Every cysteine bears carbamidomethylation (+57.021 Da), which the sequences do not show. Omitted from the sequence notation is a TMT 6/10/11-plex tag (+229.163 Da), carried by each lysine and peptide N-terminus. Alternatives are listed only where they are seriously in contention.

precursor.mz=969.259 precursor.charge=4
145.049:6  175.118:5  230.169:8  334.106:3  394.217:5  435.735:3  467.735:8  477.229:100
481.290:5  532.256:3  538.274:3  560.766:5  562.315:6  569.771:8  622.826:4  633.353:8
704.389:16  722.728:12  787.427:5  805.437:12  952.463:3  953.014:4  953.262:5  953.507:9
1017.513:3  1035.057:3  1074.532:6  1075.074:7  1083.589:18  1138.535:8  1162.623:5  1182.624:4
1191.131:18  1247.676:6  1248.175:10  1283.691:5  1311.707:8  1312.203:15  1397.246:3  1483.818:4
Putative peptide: FGQAATM(+15.99)EGIGAIGGTPPAFNRPAPGAEFAPNKR picked at isotope +1 (high, 90%)
PTMs: oxidation on M7
Calculated monoisotopic mass: 3872.0198 Da
Matched intensity: 58%
Cleavages seen: 14 of 33
Observed mass: 3873.007 Da (M+1 peak)
Residues the ladder does not order: F1-Q3, M7-G9, G11-A12, G15-T16, P18-R22, P23-E28, F29-K33
Explained peaks:
- 175.118: y1
- 230.169: intact tag
- 334.106: int M(+15.99)EG
- 481.290: y6 2+
- 562.315: b3
- 633.353: b4
- 704.389: b5
- 722.728: y18 3+
- 787.427: b6-H2O
- 805.437: b6
- 953.014: prec-CH4SO 4+
- 953.262: prec-CH4SO 4+ isotope
- 953.507: prec-CH4SO 4+ 2nd isotope
- 1017.513: b8-CH4SO
- 1035.057: y17 2+
- 1074.532: b9-CH4SO
- 1075.074: y18-NH3 2+
- 1083.589: y18 2+
- 1138.535: b9
- 1162.623: y20 2+
- 1182.624: y21-NH3 2+
- 1191.131: y21 2+
- 1247.676: y22 2+
- 1248.175: y22 2+ isotope
- 1311.707: y24 2+
- 1312.203: y24 2+ isotope
- 1483.818: y12

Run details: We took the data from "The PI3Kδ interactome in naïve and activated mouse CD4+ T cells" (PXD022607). The sample was prepared from Mus musculus. The digest was prepared with trypsin. The instrument in this experiment was Q Exactive Plus; ions were fragmented by HCD.